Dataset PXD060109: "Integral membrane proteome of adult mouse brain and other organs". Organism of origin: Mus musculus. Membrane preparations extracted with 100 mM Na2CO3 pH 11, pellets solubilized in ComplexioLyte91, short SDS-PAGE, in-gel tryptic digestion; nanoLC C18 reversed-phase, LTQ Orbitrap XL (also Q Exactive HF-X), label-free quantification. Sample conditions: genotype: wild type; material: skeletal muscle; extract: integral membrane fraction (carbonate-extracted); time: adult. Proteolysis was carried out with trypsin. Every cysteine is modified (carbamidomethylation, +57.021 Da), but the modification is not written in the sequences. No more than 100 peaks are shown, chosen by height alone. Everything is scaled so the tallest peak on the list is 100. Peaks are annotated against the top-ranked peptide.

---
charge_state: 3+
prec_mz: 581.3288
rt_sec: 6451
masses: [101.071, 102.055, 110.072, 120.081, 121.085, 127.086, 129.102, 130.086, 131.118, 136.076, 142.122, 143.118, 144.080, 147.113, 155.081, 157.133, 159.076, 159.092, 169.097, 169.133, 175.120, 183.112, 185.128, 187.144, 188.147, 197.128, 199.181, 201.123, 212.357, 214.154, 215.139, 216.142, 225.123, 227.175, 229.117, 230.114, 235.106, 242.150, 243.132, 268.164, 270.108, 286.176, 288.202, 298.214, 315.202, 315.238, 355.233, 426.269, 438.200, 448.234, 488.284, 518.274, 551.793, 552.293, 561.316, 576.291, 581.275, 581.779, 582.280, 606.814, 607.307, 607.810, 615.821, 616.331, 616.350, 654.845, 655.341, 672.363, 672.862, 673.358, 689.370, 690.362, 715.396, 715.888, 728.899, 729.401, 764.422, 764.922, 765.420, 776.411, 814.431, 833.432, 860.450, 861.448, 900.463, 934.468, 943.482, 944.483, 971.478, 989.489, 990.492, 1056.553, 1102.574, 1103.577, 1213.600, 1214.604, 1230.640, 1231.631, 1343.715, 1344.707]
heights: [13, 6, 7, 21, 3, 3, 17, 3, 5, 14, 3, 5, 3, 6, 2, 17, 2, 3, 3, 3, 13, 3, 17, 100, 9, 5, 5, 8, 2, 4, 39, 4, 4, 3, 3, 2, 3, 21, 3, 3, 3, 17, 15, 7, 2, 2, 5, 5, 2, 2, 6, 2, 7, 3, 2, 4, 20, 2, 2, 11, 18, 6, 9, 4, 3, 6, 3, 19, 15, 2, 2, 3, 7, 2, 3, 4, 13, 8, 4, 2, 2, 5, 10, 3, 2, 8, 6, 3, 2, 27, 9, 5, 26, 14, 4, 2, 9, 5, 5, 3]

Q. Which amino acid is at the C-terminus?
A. Arginine, i.e. R.

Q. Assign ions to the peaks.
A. 175.12 (y1), 288.20 (y2), 488.28 (y4), 860.45 (y7), 989.49 (y8), 1102.57 (y9), 551.79 (y9++), 1230.64 (y10), 615.82 (y10++), 1343.72 (y11), 672.36 (y11++), 728.90 (y12++), 764.42 (y13++), 215.14 (b2), 286.18 (b3), 971.48 (y8-H2O), 1213.60 (y10-NH3), 606.81 (y10-H2O++), 607.31 (y10-NH3++), 197.13 (b2-H2O), 268.16 (b3-H2O), 187.14 (a2), 157.13 (int. LA-CO), 185.13 (int. LA), 199.18 (int. IL-CO), 214.15 (int. LQ-CO), 225.12 (int. IE-H2O), 227.18 (int. IL), 242.15 (int. LQ), 243.13 (int. IE), 298.21 (int. LAI), 355.23 (int. ILQ), 426.27 (int. AILQ), 101.07 (imm(Q)), 102.06 (imm(E)), 188.15 (a2 13C), 216.14 (b2 13C), 552.29 (y9++ 13C), 607.81 (y10-NH3++ 13C), 672.86 (y11++ 13C), 673.36 (y11++ 13C2), 729.40 (y12++ 13C), 764.92 (y13++ 13C), 765.42 (y13++ 13C2), 861.45 (y7 13C), 990.49 (y8 13C), 1103.58 (y9 13C), 1214.60 (y10-NH3 13C), 1344.71 (y11 13C)

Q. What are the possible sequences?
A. TLAILQIES(fo)EKAELR (90%)

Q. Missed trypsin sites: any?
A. 1 missed: after K11.

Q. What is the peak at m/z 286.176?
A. That peak, m/z 286.176, is b3: the first 3 residues (TLA), charge 1+.

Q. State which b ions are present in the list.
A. b2 and b3.